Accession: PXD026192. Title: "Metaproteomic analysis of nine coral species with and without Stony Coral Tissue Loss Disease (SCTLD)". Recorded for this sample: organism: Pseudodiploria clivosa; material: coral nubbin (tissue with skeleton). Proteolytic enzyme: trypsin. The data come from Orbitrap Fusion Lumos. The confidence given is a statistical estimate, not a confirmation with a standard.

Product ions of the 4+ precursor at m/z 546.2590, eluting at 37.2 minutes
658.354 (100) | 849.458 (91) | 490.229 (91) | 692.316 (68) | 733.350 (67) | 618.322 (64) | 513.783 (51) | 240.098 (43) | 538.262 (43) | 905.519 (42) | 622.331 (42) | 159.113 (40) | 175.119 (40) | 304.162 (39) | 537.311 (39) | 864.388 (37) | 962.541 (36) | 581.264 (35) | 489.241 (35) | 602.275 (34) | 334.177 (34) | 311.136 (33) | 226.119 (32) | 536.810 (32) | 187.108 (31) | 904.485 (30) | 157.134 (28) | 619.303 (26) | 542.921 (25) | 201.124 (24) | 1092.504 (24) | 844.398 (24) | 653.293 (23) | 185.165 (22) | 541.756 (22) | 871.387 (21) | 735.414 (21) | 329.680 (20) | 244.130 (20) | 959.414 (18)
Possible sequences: {"QQALDDKYQDLMDKGEER": "99%"}
Modifications: none
Chemical formula: C90H144N26O35S
Cleavages seen: 11 of 17
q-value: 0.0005
Order not fixed by the main ion series: Q1-L4, D6-K7, Y8-Q9, G15-E16
Fragment annotation: y1+ 175.119, b2-NH3+ 240.098, int DK 244.130, y2+ 304.162, b3-NH3+ 311.136, y8++ 489.241, y4+ 490.229, b5-H2O+ 538.262, prec-H2O++++ 541.756, y13+++ 542.921, y14+++ 581.264, y10-NH3++ 602.275, y5+ 618.322, b6-H2O+ 653.293, y11++ 692.316, y6+ 733.350, y7+ 864.388, y14++ 871.387, y9+ 1092.504